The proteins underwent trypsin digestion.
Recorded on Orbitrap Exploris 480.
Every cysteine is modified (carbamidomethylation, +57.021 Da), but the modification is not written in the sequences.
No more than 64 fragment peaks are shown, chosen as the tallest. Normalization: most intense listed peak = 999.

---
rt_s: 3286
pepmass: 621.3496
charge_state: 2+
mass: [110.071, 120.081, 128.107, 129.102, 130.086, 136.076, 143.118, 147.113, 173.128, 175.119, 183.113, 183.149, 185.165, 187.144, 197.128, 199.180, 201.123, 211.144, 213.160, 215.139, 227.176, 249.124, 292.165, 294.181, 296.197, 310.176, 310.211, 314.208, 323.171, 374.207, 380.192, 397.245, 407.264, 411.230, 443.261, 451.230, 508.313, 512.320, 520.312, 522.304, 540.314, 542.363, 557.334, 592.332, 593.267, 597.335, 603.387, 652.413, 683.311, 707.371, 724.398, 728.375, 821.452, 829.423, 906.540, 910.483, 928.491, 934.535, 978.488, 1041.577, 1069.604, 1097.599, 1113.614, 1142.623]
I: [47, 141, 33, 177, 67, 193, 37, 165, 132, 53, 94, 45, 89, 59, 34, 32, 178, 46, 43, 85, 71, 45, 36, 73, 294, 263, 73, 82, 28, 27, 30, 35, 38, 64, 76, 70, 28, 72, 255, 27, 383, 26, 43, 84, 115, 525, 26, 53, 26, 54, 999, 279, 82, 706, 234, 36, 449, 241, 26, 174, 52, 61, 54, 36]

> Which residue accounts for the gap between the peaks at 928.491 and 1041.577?
Between the peaks lies a gap of 113.086, matching leucine or isoleucine (L/I), for which the residue mass is 113.084.

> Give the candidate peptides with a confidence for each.
  VTIVTMGPPQAK, 99%

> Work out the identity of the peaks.
y1-H2O: 129.102
y1-NH3: 130.086
y1: 147.113
a2: 173.128
b2-H2O: 183.113
int(IV-CO): 185.165
int(TI-CO): 187.144
int(TI-H2O): 197.128
b2: 201.123
int(IV): 213.160
int(TI): 215.139
b3-H2O: 296.197
b3: 314.208
int(PPQ): 323.171
int(GPPQ): 380.192
y4: 443.261
y5: 540.314
y6: 597.335
y7: 728.375
y8: 829.423
y9-H2O: 910.483
y9: 928.491
y10: 1041.577
y11: 1142.623

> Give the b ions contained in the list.
b2 and b3.